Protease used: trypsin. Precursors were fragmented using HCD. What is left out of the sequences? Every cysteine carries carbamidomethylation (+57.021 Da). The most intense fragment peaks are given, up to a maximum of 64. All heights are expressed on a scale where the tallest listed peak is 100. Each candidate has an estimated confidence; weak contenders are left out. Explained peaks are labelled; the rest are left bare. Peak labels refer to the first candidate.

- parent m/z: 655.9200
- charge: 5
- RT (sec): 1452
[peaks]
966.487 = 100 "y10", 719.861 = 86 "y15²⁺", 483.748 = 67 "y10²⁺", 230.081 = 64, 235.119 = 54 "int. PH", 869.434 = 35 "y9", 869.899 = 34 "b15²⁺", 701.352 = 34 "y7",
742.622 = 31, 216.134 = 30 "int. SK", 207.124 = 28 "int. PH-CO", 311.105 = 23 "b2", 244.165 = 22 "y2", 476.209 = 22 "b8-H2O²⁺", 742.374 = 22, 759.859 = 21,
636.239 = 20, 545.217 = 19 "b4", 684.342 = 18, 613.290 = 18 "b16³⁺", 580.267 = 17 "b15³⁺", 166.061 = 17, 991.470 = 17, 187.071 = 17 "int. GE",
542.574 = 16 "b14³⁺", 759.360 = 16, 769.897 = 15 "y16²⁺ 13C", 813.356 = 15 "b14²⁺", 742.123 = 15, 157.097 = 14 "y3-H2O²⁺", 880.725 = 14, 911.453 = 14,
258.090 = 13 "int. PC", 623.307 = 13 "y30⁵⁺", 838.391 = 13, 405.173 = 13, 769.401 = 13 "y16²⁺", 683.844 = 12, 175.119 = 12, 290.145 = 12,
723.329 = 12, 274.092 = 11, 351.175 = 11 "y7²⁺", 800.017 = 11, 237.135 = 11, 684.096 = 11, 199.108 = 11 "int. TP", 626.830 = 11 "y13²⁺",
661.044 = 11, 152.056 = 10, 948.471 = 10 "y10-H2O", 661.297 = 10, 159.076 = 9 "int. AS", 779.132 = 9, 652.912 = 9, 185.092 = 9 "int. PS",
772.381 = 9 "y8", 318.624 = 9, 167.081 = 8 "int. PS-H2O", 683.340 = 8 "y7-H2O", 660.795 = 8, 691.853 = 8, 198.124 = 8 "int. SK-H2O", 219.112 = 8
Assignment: YM[+15.9949]PHPETPSKPSPCLVGEASKPPAPSEGSPK (more likely than not); or YMP[+15.9949]HPETPSKPSPCLVGEASKPPAPSEGSPK (less likely)
Too few site-determining ions to place the modification firmly.
Observed mass: 3274.564 Da